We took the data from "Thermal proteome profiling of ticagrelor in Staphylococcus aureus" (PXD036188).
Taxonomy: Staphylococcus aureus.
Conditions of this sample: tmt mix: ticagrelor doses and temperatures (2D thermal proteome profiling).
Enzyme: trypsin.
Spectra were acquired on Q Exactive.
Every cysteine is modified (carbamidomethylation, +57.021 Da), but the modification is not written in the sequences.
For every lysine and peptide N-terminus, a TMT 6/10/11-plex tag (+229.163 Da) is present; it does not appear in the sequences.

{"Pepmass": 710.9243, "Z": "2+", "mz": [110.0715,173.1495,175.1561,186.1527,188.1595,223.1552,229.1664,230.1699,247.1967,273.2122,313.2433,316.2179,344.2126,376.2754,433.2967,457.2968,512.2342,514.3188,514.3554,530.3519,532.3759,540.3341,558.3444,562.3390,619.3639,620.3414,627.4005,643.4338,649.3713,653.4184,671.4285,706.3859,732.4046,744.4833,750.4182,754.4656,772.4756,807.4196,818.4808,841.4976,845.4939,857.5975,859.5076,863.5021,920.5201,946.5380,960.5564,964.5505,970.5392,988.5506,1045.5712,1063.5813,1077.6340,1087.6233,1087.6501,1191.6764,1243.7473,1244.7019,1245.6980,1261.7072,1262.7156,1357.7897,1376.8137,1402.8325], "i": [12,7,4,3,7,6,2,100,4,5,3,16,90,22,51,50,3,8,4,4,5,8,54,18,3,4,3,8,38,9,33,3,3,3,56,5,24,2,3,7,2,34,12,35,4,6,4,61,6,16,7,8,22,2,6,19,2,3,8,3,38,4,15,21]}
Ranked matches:
* NITLTSEGK (99%)
Modified residues: only the fixed ones
Elemental formula: C56[13C]8H111N13[15N]2O20
Calculated monoisotopic mass: 1419.8339 Da
Precursor error: +0.1 ppm
Intensity explained: 75%
Bonds covered: 8 of 8
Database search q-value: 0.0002
Stretches of unproven order: none
Peak annotations:
y1 376.28
y2 433.30
y3 562.34
y4 649.37
y5 750.42
y6 863.50
y7 964.55
y8 1077.63
b1 344.21
b2 457.30
b3 558.34
b4 671.43
b5 772.48
b6 859.51
b7 988.55
b8 1045.57
y5-H2O 732.40
y6-H2O 845.49
y7-H2O 946.54
b3-H2O 540.33
b4-H2O 653.42
b5-H2O 754.47
b6-H2O 841.50
b7-H2O 970.54
a1 316.22
a3 530.35
a4 643.43
a5 744.48
a7 960.56
cleaved tag 230.17